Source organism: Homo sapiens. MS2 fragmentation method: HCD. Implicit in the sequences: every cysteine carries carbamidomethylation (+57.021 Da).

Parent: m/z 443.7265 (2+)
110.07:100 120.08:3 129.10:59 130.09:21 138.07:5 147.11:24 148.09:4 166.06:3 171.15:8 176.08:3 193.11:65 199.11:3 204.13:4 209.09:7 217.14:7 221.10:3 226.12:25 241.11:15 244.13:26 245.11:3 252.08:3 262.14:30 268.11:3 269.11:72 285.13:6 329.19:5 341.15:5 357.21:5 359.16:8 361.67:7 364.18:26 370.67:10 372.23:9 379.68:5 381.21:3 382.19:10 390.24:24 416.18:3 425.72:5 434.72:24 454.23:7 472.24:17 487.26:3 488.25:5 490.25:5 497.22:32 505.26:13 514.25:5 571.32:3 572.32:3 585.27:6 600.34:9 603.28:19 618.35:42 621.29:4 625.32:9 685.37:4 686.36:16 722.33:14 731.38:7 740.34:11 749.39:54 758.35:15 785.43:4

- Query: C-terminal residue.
  K (lysine).

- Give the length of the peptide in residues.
  Its length is 7 residues.

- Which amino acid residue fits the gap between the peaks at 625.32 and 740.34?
  The separation is 115.02, consistent with aspartate (D) at residue mass 115.03.

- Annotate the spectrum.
  110.07 is immonium H, 129.10 is y1-H2O, 130.09 is y1-NH3, 147.11 is y1, 241.11 is a2, 244.13 is y2-H2O, 262.14 is y2, 269.11 is b2, 357.21 is int LDK, 359.16 is int DKD, 361.67 is b6-H2O^2, 364.18 is b3-H2O, 370.67 is b6^2, 372.23 is y3-H2O, 382.19 is b3, 390.24 is y3, 434.72 is precursor-H2O^2, 472.24 is int LDKD, 487.26 is y4-H2O, 488.25 is int MLDK, 497.22 is b4, 505.26 is y4, 600.34 is y5-H2O, 618.35 is y5, 625.32 is b5, 722.33 is b6-H2O, 731.38 is y6-H2O, 740.34 is b6, 749.39 is y6

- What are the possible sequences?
  HMLDKDK - very high, 99%